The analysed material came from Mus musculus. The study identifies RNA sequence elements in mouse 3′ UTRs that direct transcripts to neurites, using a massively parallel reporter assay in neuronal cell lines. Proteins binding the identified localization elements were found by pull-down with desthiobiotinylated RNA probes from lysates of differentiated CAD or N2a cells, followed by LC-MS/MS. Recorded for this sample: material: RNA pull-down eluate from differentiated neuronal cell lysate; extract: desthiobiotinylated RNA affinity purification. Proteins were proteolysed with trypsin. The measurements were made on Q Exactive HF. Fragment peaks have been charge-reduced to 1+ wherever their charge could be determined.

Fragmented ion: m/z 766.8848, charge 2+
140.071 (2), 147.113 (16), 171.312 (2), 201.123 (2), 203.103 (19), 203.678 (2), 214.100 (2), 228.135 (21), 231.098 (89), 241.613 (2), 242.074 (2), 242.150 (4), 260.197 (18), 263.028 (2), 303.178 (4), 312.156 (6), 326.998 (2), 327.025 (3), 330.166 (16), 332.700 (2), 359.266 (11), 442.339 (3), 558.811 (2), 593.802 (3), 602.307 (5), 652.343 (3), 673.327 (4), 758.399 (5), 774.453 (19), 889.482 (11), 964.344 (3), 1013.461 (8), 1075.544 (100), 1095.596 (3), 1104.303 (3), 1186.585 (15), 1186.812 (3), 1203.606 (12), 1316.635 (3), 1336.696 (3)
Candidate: TEVQGEDGQMVVIK 99%
Formula: C64H109N17O24S | Matched intensity: 82% | Cleavages seen: 8 of 13 | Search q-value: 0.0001 | From protein: DNA-directed RNA polymerase III subunit RPC4 (Polr3d, Q91WD1) | Position in protein: 289-302
Peaks accounted for:
140.071 2 ?
147.113 16 y1
171.312 2 ?
201.123 2 ?
203.103 19 a2
203.678 2 ?
214.100 2 ?
228.135 21 int(VQ)
231.098 89 b2
241.613 2 ?
242.074 2 ?
242.150 4 ?
260.197 18 y2
263.028 2 ?
303.178 4 ?
312.156 6 b3-H2O
326.998 2 ?
327.025 3 ?
330.166 16 b3
332.700 2 ?
359.266 11 y3
442.339 3 ?
558.811 2 ?
593.802 3 ?
602.307 5 y11++
652.343 3 ?
673.327 4 ?
758.399 5 ?
774.453 19 y7
889.482 11 y8
964.344 3 ?
1013.461 8 ?
1075.544 100 y10
1095.596 3 ?
1104.303 3 ?
1186.585 15 y11-NH3
1186.812 3 ?
1203.606 12 y11
1316.635 3 ?
1336.696 3 ?